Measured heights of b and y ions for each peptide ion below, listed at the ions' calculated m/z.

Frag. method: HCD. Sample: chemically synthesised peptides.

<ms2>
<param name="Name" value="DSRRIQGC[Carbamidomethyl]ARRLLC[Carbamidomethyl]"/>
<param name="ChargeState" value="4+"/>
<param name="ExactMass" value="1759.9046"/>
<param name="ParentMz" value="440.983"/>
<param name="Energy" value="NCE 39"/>
<mz_values>179.048 203.066 258.138 292.133 314.680 359.167 359.213 378.709 394.732 405.217 407.220 452.906 468.255 474.747 503.258 522.754 528.295 561.318 567.287 600.804 623.829</mz_values>
<intensity_values>100 4 10 10 3 3 2 3 5 2 9 10 12 4 35 4 5 8 30 9 11</intensity_values>
<label>"y1" "b2" "b4^2" "y2" "b5^2" "b3" "y5^2" "b6^2" "y6^2" "y3" "b7^2" "b11^3" "y11^3" "y7^2" "y8^2" "b9^2" "b13^3" "y4" "y9^2" "b10^2" "y10^2"</label>
</ms2>

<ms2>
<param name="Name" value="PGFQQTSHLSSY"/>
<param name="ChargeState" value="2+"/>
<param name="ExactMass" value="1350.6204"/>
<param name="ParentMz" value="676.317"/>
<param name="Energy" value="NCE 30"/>
<mz_values>155.081 182.081 269.113 302.150 430.208 442.206 498.749 542.265 558.267 585.781 659.315 693.320 746.347 794.368 883.406 922.427 996.490 1254.575</mz_values>
<intensity_values>65 36 37 29 26 100 51 71 19 19 17 17 14 20 46 24 14 20</intensity_values>
<label>"b2" "y1" "y2" "b3" "b4" "b8^2" "b9^2" "b10^2" "b5" "b11^2" "b6" "y6" "b7" "y7" "b8" "y8" "b9" "y11"</label>
</ms2>

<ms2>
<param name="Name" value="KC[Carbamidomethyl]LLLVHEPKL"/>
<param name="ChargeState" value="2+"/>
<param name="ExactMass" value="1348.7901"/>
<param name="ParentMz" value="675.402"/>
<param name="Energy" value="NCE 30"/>
<mz_values>132.102 260.197 289.133 357.250 402.217 432.760 486.292 497.281 515.301 545.807 609.855 611.355 623.351 628.385 722.420 727.453 835.504 864.512 948.588 993.555 1061.672 1221.702</mz_values>
<intensity_values>7 22 24 100 12 5 13 7 16 5 22 20 28 13 26 20 24 22 24 62 29 26</intensity_values>
<label>"y1" "y2" "b2" "y3" "b3" "b7^2" "y4" "b8^2" "b4" "b9^2" "b10^2" "y10^2" "y5" "b5" "y6" "b6" "y7" "b7" "y8" "b8" "y9" "y10"</label>
</ms2>

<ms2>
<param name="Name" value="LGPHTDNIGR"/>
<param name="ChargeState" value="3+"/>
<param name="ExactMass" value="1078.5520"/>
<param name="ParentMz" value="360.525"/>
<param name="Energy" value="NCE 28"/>
<mz_values>171.113 173.116 175.119 203.116 232.140 311.153 345.224 368.175 405.224 406.704 455.230 459.267 483.741 574.294 621.299 675.342 735.342 812.401</mz_values>
<intensity_values>21 2 12 1 83 3 24 2 3 100 35 29 87 20 4 56 11 18</intensity_values>
<label>"b2" "y3^2" "y1" "b4^2" "y2" "b6^2" "y3" "b7^2" "b4" "y7^2" "y8^2" "y4" "y9^2" "y5" "b6" "y6" "b7" "y7"</label>
</ms2>

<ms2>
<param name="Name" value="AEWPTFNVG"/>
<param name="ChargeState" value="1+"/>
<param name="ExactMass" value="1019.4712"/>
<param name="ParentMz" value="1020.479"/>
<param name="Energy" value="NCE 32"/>
<mz_values>201.087 387.166 436.219 484.219 634.320 732.335 820.399 846.378 945.446</mz_values>
<intensity_values>12 37 7 13 100 13 38 10 10</intensity_values>
<label>"b2" "b3" "y4" "b4" "y6" "b6" "y7" "b7" "b8"</label>
</ms2>

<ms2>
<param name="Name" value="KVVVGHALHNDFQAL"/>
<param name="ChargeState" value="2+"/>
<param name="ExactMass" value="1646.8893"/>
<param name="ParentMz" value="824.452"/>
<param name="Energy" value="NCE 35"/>
<mz_values>132.102 203.139 228.171 327.239 331.198 422.701 426.307 471.288 483.329 528.309 585.823 620.388 659.357 691.425 723.386 758.905 804.509 844.395 941.568 1028.516 1055.611 1170.638 1222.596 1317.706 1321.665</mz_values>
<intensity_values>21 11 18 34 7 9 25 9 11 20 100 16 34 20 41 14 30 39 21 11 7 20 16 16 11</intensity_values>
<label>"y1" "y2" "b2" "b3" "y3" "y7^2" "b4" "b9^2" "b5" "b10^2" "b11^2" "b6" "b12^2" "b7" "b13^2" "b14^2" "b8" "y7" "b9" "y9" "b10" "b11" "y11" "b12" "y12"</label>
</ms2>

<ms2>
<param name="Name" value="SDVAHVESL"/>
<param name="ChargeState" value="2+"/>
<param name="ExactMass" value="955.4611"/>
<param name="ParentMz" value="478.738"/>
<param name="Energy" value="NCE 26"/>
<mz_values>110.071 132.102 203.066 219.134 302.135 369.674 377.708 413.190 447.245 510.231 584.304 609.299 655.341 738.342 754.409 825.374 869.436</mz_values>
<intensity_values>4 65 50 92 14 7 5 13 5 31 12 35 39 100 63 74 11</intensity_values>
<label>"H immonium" "y1" "b2" "y2" "b3" "b7^2" "y7^2" "b8^2" "y4" "b5" "y5" "b6" "y6" "b7" "y7" "b8" "y8"</label>
</ms2>

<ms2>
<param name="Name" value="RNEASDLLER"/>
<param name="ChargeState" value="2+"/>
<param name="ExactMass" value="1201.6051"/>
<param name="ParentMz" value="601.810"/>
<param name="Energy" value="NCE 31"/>
<mz_values>175.119 304.162 393.691 400.194 417.246 450.233 530.330 645.357 673.290 732.389 786.374 803.426 899.458 932.468 1028.501 1046.511</mz_values>
<intensity_values>88 6 6 15 6 6 94 3 100 6 21 18 26 9 44 21</intensity_values>
<label>"y1" "y2" "b7^2" "b3" "y3" "b8^2" "y4" "y5" "b6" "y6" "b7" "y7" "b8" "y8" "b9" "y9"</label>
</ms2>

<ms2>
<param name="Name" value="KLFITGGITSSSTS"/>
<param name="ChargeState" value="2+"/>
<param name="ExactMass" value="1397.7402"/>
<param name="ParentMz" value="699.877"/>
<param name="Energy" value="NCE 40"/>
<mz_values>106.050 207.098 242.186 389.255 466.284 502.339 603.386 660.408 717.429 830.513 931.561 1018.593</mz_values>
<intensity_values>27 82 26 26 16 35 18 10 100 69 18 6</intensity_values>
<label>"y1" "y2" "b2" "b3" "b9^2" "b4" "b5" "b6" "b7" "b8" "b9" "b10"</label>
</ms2>